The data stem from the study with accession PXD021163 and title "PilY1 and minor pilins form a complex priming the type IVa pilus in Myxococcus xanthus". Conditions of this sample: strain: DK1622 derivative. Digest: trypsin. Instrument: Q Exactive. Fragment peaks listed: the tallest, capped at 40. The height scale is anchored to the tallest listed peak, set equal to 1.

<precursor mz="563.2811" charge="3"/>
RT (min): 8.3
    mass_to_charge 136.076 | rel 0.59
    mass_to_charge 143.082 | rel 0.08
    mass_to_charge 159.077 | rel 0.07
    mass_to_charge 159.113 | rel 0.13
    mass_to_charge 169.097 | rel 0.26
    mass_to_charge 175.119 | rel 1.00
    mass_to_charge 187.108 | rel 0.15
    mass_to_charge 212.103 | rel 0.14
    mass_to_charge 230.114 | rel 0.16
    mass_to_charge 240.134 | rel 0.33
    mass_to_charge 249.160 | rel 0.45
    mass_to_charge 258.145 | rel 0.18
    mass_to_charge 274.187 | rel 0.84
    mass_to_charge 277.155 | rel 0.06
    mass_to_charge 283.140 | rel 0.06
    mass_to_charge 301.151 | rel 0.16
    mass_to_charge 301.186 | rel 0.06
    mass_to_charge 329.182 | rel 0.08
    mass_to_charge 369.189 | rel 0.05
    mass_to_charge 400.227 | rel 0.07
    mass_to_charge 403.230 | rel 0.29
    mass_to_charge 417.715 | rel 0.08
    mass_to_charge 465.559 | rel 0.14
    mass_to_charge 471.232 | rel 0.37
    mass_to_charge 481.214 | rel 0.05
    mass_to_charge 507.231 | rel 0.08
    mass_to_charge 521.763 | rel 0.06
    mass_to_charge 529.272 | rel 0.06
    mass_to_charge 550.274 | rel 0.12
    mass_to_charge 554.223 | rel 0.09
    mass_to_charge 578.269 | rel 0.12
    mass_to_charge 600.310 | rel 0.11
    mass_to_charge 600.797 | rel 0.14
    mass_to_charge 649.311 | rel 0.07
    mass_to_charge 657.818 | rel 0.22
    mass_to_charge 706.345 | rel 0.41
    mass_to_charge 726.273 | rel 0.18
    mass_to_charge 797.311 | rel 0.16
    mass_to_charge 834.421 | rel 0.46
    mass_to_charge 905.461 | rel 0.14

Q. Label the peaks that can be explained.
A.
y1 175.119
y3 400.227
y4 529.272
y5 600.310
y6^2+ 369.189
y7 834.421
y7^2+ 417.715
y8 905.461
y9^2+ 521.763
y10^2+ 550.274
y11^2+ 600.797
y12^2+ 657.818
y13^2+ 706.345
y13^3+ 471.232
b2 277.155
y12-NH3^2+ 649.311
a2 249.160
internal-TG 159.077
internal-AP 169.097
internal-PN 212.103
internal-PNTGH 507.231
internal-PNTGHA 578.269
immonium Y 136.076

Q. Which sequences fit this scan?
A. LYPNTGHAPHAEQPR 99%